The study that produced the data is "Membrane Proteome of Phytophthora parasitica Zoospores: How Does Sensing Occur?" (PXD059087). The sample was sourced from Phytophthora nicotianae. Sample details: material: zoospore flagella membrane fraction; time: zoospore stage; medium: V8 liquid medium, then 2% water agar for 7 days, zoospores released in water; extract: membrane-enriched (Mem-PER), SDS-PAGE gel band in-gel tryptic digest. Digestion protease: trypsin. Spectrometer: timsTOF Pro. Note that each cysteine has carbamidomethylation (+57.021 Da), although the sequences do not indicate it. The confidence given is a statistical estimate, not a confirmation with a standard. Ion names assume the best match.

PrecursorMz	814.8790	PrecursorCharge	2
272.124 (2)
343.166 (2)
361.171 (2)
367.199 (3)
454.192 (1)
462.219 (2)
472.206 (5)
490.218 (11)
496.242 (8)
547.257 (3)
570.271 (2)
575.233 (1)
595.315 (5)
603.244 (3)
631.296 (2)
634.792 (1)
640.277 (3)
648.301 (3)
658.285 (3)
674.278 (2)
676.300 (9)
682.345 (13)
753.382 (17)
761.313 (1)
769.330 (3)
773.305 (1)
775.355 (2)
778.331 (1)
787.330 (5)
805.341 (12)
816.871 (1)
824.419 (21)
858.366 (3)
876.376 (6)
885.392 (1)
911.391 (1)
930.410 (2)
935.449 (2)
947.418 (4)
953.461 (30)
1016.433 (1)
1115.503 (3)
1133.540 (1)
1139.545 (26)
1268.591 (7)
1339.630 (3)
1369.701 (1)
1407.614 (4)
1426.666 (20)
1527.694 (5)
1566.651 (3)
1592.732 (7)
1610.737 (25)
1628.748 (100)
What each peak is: 367.20 -> y3, 496.24 -> y4, 595.32 -> y5, 682.35 -> y6, 753.38 -> y7, 824.42 -> y8, 953.46 -> y9, 1139.55 -> y10, 570.27 -> y10(2+), 1268.59 -> y11, 634.79 -> y11(2+), 1339.63 -> y12, 1426.67 -> y13, 1527.69 -> y14, 361.17 -> b4, 490.22 -> b5, 676.30 -> b6, 805.34 -> b7, 876.38 -> b8, 947.42 -> b9, 935.45 -> y9-H2O, 272.12 -> b3-H2O, 343.17 -> b4-H2O, 472.21 -> b5-H2O, 658.29 -> b6-H2O, 787.33 -> b7-H2O, 858.37 -> b8-H2O, 1016.43 -> b10-H2O, 1115.50 -> b11-H2O, 1407.61 -> b13-H2O, 462.22 -> a5, 648.30 -> a6, 1628.75 -> parent
Hits:
#1 TTSAEWQ[Deamidated]AASVEYGK (0.99)
Modifications: deamidation on Q7
Calculated mass: 1627.7366 Da
Precursor error: +4.2 ppm
Bond coverage: 12 of 14
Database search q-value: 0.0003
From protein: Uncharacterized protein (AM587_10013894, W2LLH2)
Position in protein: 50-64
Protein's organism: Phytophthora nicotianae
Stretches of unproven order: Y13-K15